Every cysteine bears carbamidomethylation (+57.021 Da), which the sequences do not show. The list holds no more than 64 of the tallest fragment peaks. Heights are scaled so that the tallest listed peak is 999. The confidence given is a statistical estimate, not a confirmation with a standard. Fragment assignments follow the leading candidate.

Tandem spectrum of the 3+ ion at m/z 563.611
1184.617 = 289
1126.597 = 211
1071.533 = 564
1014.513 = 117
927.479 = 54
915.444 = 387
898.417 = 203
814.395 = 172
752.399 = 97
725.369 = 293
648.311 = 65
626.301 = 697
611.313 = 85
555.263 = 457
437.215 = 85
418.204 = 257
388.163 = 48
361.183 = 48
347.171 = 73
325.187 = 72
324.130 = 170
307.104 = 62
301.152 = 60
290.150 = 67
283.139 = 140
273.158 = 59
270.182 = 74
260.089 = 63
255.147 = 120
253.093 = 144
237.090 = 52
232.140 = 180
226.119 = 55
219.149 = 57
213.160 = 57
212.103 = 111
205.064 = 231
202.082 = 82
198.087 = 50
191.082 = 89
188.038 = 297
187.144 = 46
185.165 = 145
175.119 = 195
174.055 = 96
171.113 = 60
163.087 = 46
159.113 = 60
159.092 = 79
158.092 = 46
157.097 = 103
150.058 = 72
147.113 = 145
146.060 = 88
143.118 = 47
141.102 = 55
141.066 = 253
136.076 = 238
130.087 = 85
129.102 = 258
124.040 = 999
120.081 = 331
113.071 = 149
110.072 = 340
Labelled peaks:
175.119 → y(1)
232.140 → y(2)
361.183 → y(3)
418.204 → y(4)
555.263 → y(5)
626.301 → y(6)
725.369 → y(7)
915.444 → y(8)
1014.513 → y(9)
1071.533 → y(10)
1184.617 → y(11)
205.064 → b(2)
158.092 → y(1)-NH3
898.417 → y(8)-NH3
141.066 → b(2)-CH4SO
198.087 → b(3)-CH4SO
611.313 → b(8)-CH4SO
129.102 → int(GV-CO)
143.118 → int(LG-CO)
157.097 → int(GV)
171.113 → int(LG)
185.165 → int(VL-CO)
202.082 → int(GGS)
213.160 → int(VL)
270.182 → int(VLG)
290.150 → int(VW(+3.99))
301.152 → int(GGSV)
324.130 → int(HGE)
347.171 → int(GVW(+3.99))
110.072 → immonium H
159.092 → immonium W
Possible peptides:
1. GM(+15.99)GGSVLGVW(+3.99)VAHGEGR (probable)
Mods: oxidation on M2 and oxidation to kynurenine on W10
Formula: C71H113N23O23S
Monoisotopic mass: 1687.8100 Da
Share of listed intensity explained: 57%
Bonds covered: 12 of 16

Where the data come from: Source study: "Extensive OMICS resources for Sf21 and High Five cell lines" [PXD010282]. The study's record names Spodoptera frugiperda and Trichoplusia ni. Sample conditions: strain: Sf21; material: cells; extract: tryptic peptides, high pH reversed-phase prefractionated; method: MaxQuant Andromeda peak list, HCD FTMS. Digested with trypsin. The peak lists were processed by MaxQuant, which moves fragments of known charge to their 1+ m/z.